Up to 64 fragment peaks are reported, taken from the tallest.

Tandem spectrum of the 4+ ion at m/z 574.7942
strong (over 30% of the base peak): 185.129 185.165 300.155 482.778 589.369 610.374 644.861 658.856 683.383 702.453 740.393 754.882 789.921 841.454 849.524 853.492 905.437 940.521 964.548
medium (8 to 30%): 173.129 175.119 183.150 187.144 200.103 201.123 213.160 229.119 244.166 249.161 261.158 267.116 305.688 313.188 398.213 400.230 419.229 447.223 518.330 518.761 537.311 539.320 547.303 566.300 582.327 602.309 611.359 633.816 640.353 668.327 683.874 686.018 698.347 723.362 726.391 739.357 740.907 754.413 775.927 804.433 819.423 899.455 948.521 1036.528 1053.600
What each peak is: 185.129 = b2, 261.158 = y2, 313.188 = b3, 398.213 = y3, 582.327 = y5, 668.327 = b6, 683.383 = y6, 739.357 = b7, 754.413 = y7, 841.454 = y8, 940.521 = y9, 1053.600 = y10
Best match: ALQHM(ox)AAMSSAQIVSATAIHNK
ID confidence: likely
Not ruled out: ALQHMAAM(ox)SSAQIVSATAIHNK - unlikely
Positional isomers that this scan does not fully resolve.
Protein: Transcriptional enhancer factor TEF-1 (Tead1, P30051)
Location: 118-139
Protein's organism: Mus musculus
Observed mass: 2295.148 Da
Probable co-eluting peptide: ALDFIASKGVK, 2+, precursor 574.84. Ions: 300.155 = b3, 447.223 = b4, 518.330 = y5, 589.369 = y6, 702.453 = y7, 849.524 = y8, 964.548 = y9

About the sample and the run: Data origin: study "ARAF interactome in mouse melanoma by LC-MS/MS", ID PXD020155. Species of origin: Mus musculus. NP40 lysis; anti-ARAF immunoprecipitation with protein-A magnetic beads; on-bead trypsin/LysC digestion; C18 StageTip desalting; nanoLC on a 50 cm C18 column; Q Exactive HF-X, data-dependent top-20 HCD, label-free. Experimental condition: strain: NRAS-mutated mouse melanoma cells; material: cultured melanoma cells; medium: HAM F-12 with 10% fetal bovine serum; extract: anti-ARAF immunoprecipitation, on-bead tryptic digest. Digestion protease: trypsin. For these measurements the instrument was Q Exactive HF-X and fragmentation was done by HCD.